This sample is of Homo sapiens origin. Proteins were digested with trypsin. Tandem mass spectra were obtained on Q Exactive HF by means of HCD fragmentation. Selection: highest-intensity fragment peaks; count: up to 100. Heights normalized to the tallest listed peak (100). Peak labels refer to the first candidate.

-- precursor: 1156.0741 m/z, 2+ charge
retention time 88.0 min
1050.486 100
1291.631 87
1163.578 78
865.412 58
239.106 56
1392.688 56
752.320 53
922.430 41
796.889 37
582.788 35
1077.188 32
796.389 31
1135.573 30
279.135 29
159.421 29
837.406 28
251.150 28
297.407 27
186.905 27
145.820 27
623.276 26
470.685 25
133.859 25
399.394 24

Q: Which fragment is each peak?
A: 251.150: b2; 623.276: b5; 752.320: b6; 865.412: b7; 922.430: b8; 1050.486: b9; 1163.578: b10; 1291.631: b11; 1392.688: b12; 796.389: b14(2+); 837.406: a7; 1135.573: a10; 796.889: b14(2+) 13C

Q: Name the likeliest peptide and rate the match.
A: HLNEEELGQLQTQASDTSVVL, 0.99